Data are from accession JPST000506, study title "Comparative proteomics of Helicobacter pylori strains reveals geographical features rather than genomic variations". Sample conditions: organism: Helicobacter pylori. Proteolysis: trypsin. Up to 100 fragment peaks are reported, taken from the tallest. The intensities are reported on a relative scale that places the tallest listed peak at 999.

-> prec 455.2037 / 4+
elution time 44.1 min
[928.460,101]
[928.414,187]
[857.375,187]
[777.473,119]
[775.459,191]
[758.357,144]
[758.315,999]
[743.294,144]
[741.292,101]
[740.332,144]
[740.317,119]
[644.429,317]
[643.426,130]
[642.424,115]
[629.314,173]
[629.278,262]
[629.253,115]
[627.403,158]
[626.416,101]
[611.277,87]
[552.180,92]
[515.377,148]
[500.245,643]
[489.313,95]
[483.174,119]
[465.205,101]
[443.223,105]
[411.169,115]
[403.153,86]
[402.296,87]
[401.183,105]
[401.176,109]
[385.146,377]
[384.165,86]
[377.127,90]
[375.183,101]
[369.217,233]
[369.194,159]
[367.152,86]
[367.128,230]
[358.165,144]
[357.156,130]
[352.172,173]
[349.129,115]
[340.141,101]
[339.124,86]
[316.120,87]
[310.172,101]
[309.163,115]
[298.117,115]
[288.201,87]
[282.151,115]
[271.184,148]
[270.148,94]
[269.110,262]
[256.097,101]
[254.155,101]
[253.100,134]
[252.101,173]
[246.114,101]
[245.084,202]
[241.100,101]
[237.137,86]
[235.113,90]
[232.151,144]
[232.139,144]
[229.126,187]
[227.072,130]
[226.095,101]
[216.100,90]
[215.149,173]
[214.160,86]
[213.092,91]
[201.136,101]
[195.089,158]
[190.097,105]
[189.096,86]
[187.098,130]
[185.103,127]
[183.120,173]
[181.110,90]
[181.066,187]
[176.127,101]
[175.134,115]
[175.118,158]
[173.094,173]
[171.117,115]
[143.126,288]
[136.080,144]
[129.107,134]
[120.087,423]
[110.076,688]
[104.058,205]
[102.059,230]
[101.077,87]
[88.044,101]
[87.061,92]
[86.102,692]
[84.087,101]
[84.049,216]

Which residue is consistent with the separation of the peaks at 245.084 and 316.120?
The peaks are 71.036 apart, matching alanine (A) with residue mass 71.037.

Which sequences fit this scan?
EDASMNLEAVEEMHGR
P(correct): 99%

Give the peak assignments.
758.315 is y6, 500.245 is y4, 385.146 is b4-H2O, 629.278 is y5, 102.059 is a1, 245.084 is b2, 857.375 is y7, 928.414 is y8, 352.172 is y3-NH3, 369.194 is y3, 175.118 is y1, 232.139 is y2, 743.294 is b7-H2O, 227.072 is b2-H2O, 185.103 is y3++, 740.317 is y6-H2O, 741.292 is y6-NH3, 316.120 is b3, 611.277 is y5-H2O, 403.153 is b4